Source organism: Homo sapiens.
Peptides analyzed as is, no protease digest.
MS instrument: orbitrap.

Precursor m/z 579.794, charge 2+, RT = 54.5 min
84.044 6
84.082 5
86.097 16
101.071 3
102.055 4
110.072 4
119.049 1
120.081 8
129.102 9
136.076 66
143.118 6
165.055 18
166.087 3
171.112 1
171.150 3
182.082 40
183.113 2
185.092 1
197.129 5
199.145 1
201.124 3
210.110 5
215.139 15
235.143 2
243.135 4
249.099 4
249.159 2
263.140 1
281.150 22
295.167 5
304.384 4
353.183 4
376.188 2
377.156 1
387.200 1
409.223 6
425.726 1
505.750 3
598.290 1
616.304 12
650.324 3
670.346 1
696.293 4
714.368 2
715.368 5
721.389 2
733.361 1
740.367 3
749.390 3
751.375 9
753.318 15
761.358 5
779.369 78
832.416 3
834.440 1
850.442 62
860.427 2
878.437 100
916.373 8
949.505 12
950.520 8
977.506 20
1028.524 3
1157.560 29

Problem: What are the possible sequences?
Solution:
1. ETRGTAYVVY | secure, 99%

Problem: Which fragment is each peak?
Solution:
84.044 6 E-H2O immonium
84.082 5 unassigned
86.097 16 unassigned
101.071 3 unassigned
102.055 4 a1
110.072 4 unassigned
119.049 1 unassigned
120.081 8 unassigned
129.102 9 unassigned
136.076 66 Y immonium
143.118 6 unassigned
165.055 18 unassigned
166.087 3 unassigned
171.112 1 unassigned
171.150 3 internal VV-CO
182.082 40 y1
183.113 2 unassigned
185.092 1 unassigned
197.129 5 unassigned
199.145 1 internal VV
201.124 3 unassigned
210.110 5 unassigned
215.139 15 unassigned
235.143 2 unassigned
243.135 4 unassigned
249.099 4 unassigned
249.159 2 unassigned
263.140 1 y2-H2O
281.150 22 y2
295.167 5 unassigned
304.384 4 unassigned
353.183 4 unassigned
376.188 2 unassigned
377.156 1 unassigned
387.200 1 b3
409.223 6 unassigned
425.726 1 unassigned
505.750 3 unassigned
598.290 1 b6-H2O
616.304 12 b6
650.324 3 unassigned
670.346 1 unassigned
696.293 4 unassigned
714.368 2 unassigned
715.368 5 y6
721.389 2 unassigned
733.361 1 unassigned
740.367 3 unassigned
749.390 3 unassigned
751.375 9 a7
753.318 15 unassigned
761.358 5 b7-H2O
779.369 78 b7
832.416 3 unassigned
834.440 1 unassigned
850.442 62 a8
860.427 2 b8-H2O
878.437 100 b8
916.373 8 unassigned
949.505 12 a9
950.520 8 unassigned
977.506 20 b9
1028.524 3 unassigned
1157.560 29 unassigned

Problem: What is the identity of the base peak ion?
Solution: The identity of the m/z 878.437 peak is b8: the first 8 residues (ETRGTAYV), charge 1+.

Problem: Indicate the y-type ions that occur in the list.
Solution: y1, y2 and y6.

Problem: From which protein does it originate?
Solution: Splicing factor 3B subunit 6 (SF3B6, Q9Y3B4), residues 55 to 64.